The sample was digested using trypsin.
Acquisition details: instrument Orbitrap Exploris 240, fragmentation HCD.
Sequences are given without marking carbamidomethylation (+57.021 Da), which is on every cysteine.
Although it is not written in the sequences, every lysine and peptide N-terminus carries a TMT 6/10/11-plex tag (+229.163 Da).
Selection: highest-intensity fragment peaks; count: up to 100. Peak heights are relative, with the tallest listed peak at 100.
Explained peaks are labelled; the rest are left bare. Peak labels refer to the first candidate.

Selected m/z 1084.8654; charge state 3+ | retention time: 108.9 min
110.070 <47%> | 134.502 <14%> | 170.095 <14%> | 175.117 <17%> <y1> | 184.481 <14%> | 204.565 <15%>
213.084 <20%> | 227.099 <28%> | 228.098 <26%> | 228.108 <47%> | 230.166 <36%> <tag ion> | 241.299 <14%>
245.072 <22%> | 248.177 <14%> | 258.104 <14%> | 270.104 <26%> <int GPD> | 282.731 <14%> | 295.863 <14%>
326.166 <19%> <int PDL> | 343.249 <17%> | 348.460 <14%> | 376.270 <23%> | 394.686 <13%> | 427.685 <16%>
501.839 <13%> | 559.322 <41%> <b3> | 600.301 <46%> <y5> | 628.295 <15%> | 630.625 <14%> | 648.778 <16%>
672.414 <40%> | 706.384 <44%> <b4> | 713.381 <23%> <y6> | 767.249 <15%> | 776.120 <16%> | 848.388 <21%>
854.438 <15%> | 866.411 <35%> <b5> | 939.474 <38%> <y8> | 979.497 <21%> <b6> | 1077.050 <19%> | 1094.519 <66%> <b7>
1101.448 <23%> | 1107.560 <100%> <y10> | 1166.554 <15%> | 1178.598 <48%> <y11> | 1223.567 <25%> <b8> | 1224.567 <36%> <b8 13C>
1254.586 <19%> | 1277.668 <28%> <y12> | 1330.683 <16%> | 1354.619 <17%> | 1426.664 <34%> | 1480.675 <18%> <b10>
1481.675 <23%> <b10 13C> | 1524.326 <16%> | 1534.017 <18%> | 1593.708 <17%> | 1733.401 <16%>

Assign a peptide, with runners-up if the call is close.
#1 ETVFCLDEQELGPDLVAPAPELPAEQR: 99%

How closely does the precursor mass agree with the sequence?
Taking 1084.8814 as the calculated m/z, the error equals -14.7 ppm.